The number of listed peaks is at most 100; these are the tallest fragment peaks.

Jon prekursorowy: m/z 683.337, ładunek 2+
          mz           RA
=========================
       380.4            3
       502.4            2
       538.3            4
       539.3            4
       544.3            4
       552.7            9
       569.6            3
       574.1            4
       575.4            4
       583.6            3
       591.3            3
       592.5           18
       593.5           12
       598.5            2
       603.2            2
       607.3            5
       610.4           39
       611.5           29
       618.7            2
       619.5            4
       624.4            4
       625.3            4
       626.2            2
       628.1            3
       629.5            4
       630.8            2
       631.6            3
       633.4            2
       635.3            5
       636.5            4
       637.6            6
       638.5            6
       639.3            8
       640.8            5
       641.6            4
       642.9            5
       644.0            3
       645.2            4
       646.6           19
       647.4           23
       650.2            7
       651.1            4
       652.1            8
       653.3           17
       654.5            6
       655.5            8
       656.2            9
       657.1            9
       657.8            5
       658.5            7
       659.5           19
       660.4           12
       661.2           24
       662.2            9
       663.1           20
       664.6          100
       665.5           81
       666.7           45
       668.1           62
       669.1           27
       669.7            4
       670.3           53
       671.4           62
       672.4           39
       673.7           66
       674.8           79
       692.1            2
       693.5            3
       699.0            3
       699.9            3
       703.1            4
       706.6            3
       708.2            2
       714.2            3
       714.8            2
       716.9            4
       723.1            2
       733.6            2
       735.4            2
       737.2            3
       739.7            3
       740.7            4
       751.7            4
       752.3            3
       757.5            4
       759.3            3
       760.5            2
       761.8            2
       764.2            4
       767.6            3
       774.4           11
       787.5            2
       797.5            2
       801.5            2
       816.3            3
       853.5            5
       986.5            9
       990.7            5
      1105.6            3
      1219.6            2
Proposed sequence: NFNHFNPDLNK[Label:13C(6)] (confidence 0.75)
Precursor neutral mass: 1364.659 Da
Annotated peaks:
  380.4 y3
  552.7 y9++
  575.4 y5-NH3
  592.5 y5
  674.8 parent-H2O++
  706.6 y6
  774.4 b6
  986.5 b8
  990.7 y8

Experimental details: Organism(s): Saccharomyces cerevisiae. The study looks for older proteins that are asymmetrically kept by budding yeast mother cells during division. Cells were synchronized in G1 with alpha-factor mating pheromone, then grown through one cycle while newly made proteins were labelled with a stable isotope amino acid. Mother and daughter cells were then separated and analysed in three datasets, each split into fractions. Proteins were digested with trypsin. Measurements were performed with LTQ Orbitrap as the instrument. Fragment tolerance: 0.5 m/z.